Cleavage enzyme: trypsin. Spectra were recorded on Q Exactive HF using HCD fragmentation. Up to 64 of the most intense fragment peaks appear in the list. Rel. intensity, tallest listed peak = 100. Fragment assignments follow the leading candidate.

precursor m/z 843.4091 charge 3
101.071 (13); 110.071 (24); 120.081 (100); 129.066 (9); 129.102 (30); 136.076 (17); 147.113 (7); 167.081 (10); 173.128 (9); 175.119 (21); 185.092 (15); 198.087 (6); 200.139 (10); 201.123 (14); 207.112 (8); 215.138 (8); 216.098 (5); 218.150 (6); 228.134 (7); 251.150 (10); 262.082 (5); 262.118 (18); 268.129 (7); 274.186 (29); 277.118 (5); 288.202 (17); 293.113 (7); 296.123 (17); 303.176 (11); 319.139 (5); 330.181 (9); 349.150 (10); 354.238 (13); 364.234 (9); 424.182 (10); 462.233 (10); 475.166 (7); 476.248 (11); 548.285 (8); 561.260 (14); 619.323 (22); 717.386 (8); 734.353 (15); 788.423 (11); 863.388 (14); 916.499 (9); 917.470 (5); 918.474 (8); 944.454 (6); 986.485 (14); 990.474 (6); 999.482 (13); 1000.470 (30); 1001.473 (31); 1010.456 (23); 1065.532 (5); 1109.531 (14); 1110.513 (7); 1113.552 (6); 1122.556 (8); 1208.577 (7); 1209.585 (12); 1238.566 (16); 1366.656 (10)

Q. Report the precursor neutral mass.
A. Neutral mass = 3 × (m/z − 1.00728) = 2527.205 Da.

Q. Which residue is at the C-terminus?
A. Arginine, R.

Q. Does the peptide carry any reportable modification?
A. No.

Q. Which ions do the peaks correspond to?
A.
175.119	y1
288.202	y2
548.285	y4
619.323	y5
734.353	y6
863.388	y7
1010.456	y8
1109.531	y9
1238.566	y10
1366.656	y11
201.123	b2
462.233	b4
330.181	b3-H2O
173.128	a2
349.150	int(SFN)
475.166	int(TEDE)
476.248	int(FNIT)
120.081	immonium F

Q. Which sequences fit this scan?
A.
* LSFNITEDELKEVFEDAMEIR (prob. 99%)